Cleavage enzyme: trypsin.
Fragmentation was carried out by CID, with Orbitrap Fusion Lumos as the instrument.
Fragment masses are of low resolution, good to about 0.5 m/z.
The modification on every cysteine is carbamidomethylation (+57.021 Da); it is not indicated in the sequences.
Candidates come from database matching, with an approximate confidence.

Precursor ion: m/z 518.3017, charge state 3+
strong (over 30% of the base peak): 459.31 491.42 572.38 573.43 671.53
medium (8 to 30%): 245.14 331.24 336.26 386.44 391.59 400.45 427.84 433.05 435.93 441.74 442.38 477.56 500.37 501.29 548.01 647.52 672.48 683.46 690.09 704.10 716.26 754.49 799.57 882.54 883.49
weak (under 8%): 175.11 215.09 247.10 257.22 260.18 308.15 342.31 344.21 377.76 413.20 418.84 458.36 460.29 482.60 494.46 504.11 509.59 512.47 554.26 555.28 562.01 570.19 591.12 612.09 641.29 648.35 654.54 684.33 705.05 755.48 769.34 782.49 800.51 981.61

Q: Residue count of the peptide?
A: Its length is 14 residues.

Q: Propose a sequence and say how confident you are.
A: IGHFVEAQVLQALK, firm

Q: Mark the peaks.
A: 260.18 y2, 331.24 y3, 459.31 y4, 572.38 y5, 671.53 y6, 336.26 y6 2+, 799.57 y7, 400.45 y7 2+, 435.93 y8 2+, 500.37 y9 2+, 308.15 b3, 683.46 b6, 342.31 b6 2+, 754.49 b7, 377.76 b7 2+, 882.54 b8, 441.74 b8 2+, 981.61 b9, 491.42 b9 2+, 548.01 b10 2+, 612.09 b11 2+, 647.52 b12 2+, 704.10 b13 2+, 654.54 y6-NH3, 460.29 y4 isotope, 573.43 y5 isotope, 672.48 y6 isotope, 684.33 b6 isotope, 755.48 b7 isotope, 800.51 y7 isotope, 883.49 b8 isotope